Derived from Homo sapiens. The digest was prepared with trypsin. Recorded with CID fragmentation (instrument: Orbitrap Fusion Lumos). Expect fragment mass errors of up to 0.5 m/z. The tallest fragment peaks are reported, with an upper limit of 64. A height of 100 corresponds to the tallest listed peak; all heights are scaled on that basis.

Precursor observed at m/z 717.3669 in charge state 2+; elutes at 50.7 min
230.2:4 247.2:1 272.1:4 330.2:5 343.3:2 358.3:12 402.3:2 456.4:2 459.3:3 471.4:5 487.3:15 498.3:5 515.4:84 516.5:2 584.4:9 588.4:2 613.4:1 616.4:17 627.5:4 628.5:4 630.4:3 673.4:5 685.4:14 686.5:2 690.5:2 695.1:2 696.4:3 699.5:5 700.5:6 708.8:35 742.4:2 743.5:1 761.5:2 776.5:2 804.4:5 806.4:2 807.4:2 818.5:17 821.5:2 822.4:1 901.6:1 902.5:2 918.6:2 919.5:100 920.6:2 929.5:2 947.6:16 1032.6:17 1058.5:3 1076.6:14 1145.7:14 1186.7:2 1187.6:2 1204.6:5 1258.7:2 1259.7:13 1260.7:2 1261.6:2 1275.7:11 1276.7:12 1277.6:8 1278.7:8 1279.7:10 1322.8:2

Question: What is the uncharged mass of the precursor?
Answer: Take the m/z, subtract 1.00728, multiply what remains by 2, and you get 1432.719 Da.

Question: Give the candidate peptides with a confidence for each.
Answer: (+229.16)-QEEGMDLINR
Est. probability: 99%

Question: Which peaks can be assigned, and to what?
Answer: 330.2 a1 | 358.3 b1 | 402.3 y3 | 459.3 a2 | 487.3 b2 | 498.3 y4-NH3 | 515.4 y4 | 516.5 y4 13C | 588.4 a3 | 616.4 b3 | 630.4 y5 | 673.4 b4 | 708.8 prec-H2O^2 | 804.4 b5 | 818.5 y7 | 919.5 b6 | 920.6 b6 13C | 929.5 y8-H2O | 947.6 y8 | 1032.6 b7 | 1058.5 y9-H2O | 1076.6 y9 | 1145.7 b8 | 1259.7 b9 | 1260.7 b9 13C